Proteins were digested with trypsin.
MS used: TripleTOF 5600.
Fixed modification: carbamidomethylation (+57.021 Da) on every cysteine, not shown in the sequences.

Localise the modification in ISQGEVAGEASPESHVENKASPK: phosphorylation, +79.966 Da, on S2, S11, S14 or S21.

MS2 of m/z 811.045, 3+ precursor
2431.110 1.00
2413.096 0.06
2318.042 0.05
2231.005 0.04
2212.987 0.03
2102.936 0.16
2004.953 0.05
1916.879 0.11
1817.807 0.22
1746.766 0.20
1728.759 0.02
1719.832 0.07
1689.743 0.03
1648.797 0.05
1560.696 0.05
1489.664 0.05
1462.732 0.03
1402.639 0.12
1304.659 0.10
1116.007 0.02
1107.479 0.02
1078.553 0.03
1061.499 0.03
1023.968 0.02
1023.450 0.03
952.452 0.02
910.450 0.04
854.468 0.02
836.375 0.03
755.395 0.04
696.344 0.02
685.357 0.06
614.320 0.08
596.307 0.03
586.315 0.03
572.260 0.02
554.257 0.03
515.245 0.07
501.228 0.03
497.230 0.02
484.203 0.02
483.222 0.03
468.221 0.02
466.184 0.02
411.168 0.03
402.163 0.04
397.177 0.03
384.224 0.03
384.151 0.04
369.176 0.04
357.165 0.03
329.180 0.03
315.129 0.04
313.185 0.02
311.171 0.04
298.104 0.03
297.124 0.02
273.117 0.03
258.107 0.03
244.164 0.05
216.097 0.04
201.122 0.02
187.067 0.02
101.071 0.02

Localized to S21: ISQGEVAGEASPESHVENKAS[+79.9663]PK. y3 at 411.168 and y8 at 952.452 will fit S21 but will not fit S14. S21, not S11, is consistent with y3 at 411.168, y8 at 952.452 and y12 at 1402.639. y16 at 1746.766, y17 at 1817.807 and y20 at 2102.936 can be explained by S21 but not by S2.

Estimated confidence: 99%
Fragment ions: 101.071 = imm. Q, 201.122 = b2, 216.097 = internal-SQ, 244.164 = y2, 258.107 = internal-AGE, 273.117 = internal-SQG, 311.171 = b3-18, 313.185 = y3-98, 315.129 = internal-QGE, 329.180 = b3, 369.176 = b4-17, 384.224 = y4-98, 402.163 = internal-SQGE, 411.168 = y3, 468.221 = y8-17^2, 497.230 = b5-18, 515.245 = b5, 586.315 = a6, 596.307 = b6-18, 614.320 = b6, 685.357 = b7, 696.344 = y13-98^2, 755.395 = y7-98, 836.375 = y15-18^2, 854.468 = y8-98, 952.452 = y8, 1023.450 = y19^2, 1078.553 = y10-98, 1107.479 = y21-17^2, 1116.007 = y21^2, 1304.659 = y12-98, 1402.639 = y12, 1462.732 = y14-98, 1489.664 = y13, 1560.696 = y14, 1648.797 = y16-98, 1689.743 = y15, 1719.832 = y17-98, 1728.759 = y16-18, 1746.766 = y16, 1817.807 = y17, 1916.879 = y18, 2004.953 = y20-98, 2102.936 = y20, 2212.987 = y21-18, 2231.005 = y21, 2318.042 = y22, 2431.110 = precursor